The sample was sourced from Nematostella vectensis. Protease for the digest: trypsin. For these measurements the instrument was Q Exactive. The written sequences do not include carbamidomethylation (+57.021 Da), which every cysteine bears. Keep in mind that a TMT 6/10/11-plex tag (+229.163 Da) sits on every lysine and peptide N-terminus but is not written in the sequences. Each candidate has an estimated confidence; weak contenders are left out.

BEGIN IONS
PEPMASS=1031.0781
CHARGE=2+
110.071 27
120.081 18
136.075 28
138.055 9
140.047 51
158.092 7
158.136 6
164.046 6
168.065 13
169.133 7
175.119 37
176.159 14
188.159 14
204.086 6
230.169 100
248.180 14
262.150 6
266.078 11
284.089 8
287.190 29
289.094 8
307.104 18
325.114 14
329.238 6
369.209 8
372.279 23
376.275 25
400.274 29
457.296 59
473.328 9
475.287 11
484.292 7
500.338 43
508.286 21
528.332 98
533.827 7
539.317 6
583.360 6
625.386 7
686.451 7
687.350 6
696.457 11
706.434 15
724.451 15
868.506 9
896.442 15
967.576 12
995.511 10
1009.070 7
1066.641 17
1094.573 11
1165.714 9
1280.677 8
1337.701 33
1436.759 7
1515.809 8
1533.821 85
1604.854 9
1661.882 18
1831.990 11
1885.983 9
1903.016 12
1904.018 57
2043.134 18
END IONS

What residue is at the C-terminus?
R (arginine).

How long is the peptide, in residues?
19 amino acid residues.

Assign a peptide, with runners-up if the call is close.
GLGAPVGSVVVGTTEFVSR [confident, 99%]

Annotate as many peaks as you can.
ion	m/z
y1	175.119
y2	262.150
y4	508.286
y8	896.442
y9	995.511
y10	1094.573
y12	1280.677
y13	1337.701
y14	1436.759
y15	1533.821
y16	1604.854
y17	1661.882
b1	287.190
b2	400.274
b3	457.296
b4	528.332
b5	625.386
b6	724.451
b8	868.506
b9	967.576
b10	1066.641
b11	1165.714
y1-NH3	158.092
y15-H2O	1515.809
a2	372.279
a4	500.338
a6	696.457
int(PVGSVV)	539.317
Imm-F	120.081
intact tag	230.169

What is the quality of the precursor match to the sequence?
Calculated m/z: 1031.0807; error: -2.5 ppm.